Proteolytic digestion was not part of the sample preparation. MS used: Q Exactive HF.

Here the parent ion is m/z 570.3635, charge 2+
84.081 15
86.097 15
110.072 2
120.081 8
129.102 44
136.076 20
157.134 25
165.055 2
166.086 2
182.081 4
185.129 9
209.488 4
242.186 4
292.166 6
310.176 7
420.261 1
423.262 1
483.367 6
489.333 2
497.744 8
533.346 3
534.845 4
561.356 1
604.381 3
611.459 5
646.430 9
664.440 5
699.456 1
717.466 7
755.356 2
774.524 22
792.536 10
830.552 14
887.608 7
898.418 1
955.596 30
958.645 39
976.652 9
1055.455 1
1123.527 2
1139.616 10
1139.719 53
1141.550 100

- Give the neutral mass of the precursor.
  The neutral mass is 1138.712 Da, from (m/z − 1.00728) × 2.

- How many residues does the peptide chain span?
  9 residues long.

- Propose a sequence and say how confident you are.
  ALYKKILKY
Match probability: 99%
Also possible: none close

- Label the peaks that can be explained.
  1139.719 -> p; 958.645 -> b8; 955.596 -> y7; 157.134 -> a2; 136.076 -> imm. Y; 86.097 -> imm. L/I; 84.081 -> imm. K-NH3; 830.552 -> b7; 792.536 -> y6; 185.129 -> b2; 717.466 -> b6; 310.176 -> y2; 483.367 -> int KKIL; 292.166 -> y2-H2O; 664.440 -> y5; 534.845 -> y8++; 182.081 -> y1; 533.346 -> int LYKK; 604.381 -> b5; 561.356 -> p-H2O++; 699.456 -> b6-H2O; 423.262 -> y3; 420.261 -> int YKK

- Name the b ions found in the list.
  b2, b5, b6, b7 and b8.

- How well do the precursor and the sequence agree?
  m/z calculated: 570.3630. Resulting error: +0.9 ppm.

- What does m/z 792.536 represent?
  The m/z 792.536 peak is y6, meaning the last 6 residues (KKILKY), charge 1+.